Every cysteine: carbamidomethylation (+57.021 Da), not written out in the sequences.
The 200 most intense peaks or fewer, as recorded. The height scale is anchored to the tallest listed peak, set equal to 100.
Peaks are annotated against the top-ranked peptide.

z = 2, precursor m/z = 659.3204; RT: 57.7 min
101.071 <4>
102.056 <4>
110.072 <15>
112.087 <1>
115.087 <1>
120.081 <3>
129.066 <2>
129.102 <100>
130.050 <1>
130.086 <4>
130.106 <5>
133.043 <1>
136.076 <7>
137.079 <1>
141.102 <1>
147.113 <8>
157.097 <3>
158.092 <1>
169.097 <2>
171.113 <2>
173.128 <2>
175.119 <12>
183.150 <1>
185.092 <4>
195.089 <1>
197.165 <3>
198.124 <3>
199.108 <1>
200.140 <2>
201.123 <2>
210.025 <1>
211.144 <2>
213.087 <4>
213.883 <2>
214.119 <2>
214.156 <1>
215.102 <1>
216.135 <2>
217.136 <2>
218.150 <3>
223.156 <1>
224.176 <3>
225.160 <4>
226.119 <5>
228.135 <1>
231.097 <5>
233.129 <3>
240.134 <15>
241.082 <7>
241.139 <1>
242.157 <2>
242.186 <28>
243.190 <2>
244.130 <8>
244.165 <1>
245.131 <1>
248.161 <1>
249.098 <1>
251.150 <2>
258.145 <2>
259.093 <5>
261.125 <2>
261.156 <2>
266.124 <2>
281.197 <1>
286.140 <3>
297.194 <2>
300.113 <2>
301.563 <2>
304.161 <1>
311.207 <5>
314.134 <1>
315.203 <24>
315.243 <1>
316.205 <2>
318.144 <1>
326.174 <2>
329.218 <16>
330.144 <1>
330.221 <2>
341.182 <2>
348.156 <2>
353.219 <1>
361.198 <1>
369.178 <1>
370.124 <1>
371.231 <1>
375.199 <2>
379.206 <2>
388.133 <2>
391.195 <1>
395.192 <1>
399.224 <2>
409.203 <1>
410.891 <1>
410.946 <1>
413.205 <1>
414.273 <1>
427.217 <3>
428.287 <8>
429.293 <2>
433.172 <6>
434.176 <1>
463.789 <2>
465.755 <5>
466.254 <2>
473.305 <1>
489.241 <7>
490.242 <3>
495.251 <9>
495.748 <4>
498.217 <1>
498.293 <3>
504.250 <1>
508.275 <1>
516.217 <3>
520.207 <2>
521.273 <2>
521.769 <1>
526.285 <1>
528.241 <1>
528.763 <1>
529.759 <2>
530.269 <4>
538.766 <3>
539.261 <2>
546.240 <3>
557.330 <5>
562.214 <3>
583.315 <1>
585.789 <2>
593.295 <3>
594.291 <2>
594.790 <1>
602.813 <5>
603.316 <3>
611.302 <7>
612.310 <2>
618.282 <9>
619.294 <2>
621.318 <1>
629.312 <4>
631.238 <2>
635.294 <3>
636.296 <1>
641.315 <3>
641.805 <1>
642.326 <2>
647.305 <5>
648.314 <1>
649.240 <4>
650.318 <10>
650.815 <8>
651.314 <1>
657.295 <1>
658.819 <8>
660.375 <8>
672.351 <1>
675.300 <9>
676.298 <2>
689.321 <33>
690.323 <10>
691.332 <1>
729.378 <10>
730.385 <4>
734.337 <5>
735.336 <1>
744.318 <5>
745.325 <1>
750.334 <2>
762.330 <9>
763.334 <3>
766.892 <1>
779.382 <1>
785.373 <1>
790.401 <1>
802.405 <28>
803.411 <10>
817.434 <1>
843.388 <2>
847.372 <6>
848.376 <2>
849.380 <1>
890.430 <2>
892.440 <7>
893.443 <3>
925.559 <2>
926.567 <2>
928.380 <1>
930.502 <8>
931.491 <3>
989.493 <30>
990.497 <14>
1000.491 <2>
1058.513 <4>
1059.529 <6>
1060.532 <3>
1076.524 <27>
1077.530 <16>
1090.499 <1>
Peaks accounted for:
175.119	y1 +R
304.161	y2 +E
375.199	y3 +A
489.241	y4 +N
618.282	y5 +E
689.321	y6 +A
802.405	y7 +L
930.502	y8 +K
465.755	y8²⁺
530.269	y9²⁺ +E
259.093	b2 +EE
388.133	b3 +E
629.312	b5 +KL
158.092	y1-NH3
785.373	y7-NH3
521.273	y9-H2O²⁺
585.789	y10-H2O²⁺
241.082	b2-H2O
370.124	b3-H2O
498.217	b4-H2O
611.302	b5-H2O
102.056	a1
231.097	a2
650.318	precursor-H2O²⁺
353.219	int EKL-H2O
371.231	int EKL
112.087	Imm-R-NH3
466.254	y8²⁺ M+1
490.242	y4 M+1
612.310	b5-H2O M+1
650.815	precursor-H2O²⁺ M+1
651.314	precursor-H2O²⁺ M+2
690.323	y6 M+1
691.332	y6 M+2
803.411	y7 M+1
Leading candidate: EEEKLAENAER
Certainty: near certain
Close rivals: none close
PTMs: none
Molecular formula: C53H88N16O23
Calculated mass: 1316.6208 Da
Precursor error: +4.1 ppm
Matched intensity: 23%
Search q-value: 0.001
Protein: Ornithine aminotransferase (DPMN_067559, A0A9D3YVH1)
Residues: 336-346
Precursor neutral mass: 1316.626 Da
Specificity: one end was not made by the enzyme
Residues the ladder does not order: none

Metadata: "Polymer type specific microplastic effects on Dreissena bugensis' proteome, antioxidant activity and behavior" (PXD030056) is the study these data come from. Source organism: Dreissena rostriformis bugensis. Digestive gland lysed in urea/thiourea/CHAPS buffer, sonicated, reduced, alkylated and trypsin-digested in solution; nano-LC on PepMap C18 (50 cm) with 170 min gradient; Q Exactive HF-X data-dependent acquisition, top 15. Experimental condition: material: digestive gland. The peptides result from digestion with trypsin. Note that the instrument was Q Exactive HF-X.